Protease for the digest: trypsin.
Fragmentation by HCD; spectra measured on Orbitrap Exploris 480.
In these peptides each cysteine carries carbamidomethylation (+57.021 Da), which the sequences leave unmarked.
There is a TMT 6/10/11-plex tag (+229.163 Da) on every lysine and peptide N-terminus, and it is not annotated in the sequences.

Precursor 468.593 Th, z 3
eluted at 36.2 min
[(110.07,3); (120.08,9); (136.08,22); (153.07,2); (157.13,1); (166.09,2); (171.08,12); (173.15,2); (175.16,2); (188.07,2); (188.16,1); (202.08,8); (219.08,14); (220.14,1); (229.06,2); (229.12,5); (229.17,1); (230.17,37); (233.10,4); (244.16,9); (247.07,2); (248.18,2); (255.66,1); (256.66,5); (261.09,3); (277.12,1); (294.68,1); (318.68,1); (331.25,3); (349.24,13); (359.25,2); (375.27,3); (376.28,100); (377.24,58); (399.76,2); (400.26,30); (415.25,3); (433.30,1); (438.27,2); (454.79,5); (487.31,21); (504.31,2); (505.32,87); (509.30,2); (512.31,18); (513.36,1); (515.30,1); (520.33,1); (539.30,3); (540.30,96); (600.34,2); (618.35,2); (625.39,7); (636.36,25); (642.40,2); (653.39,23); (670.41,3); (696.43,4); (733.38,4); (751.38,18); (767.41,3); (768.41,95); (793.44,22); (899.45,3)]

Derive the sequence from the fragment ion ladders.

The neutral mass calculated from the precursor m/z 468.593 and charge 3+ is 1402.757 Da.

From the C-terminus, the y series, with water plus one proton (19.018) as its origin:
y1 376.28: +357.26 = K(+229.16)
y2 505.32: +129.04 = E
y3 636.36: +131.04 = M
y4 751.38: +115.02 = D
Step from the last y ion to MH+: 652.38 = a gap, left open

b ions in order from the N-terminus, measured from a proton (1.007):
b1 377.24: +376.23 = F with the terminal +229.16
b2 540.30: +163.06 = Y
b3 653.39: +113.09 = L/I
b4 768.41: +115.02 = D
b5 899.45: +131.04 = M
Mass difference, last b ion to MH+ minus H2O: 486.30 = a mass that would fit E + K(+229.16)

The matched peptide reads FYIDMEK and has a calculated mass of 1402.757 Da. Caveat: nothing in these steps tells L from I.

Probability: 95%
Peak annotations: y1 +K (376.28); y2 +E (505.32); y3 +M (636.36); y3(2+) (318.68); y4 +D (751.38); b1 +F (377.24); b2 +Y (540.30); b3 +I (653.39); b4 +D (768.41); b5 +M (899.45); y1-NH3 (359.25); y2-H2O (487.31); y2-H2O(2+) (244.16); y3-H2O (618.35); y4-H2O (733.38); a1 (349.24); a2 (512.31); a3 (625.39); internal DM-CO (219.08); internal ID (229.12); internal ME-CO (233.10); internal DM (247.07); internal ME (261.09); immonium F (120.08); immonium Y (136.08); whole tag (230.17)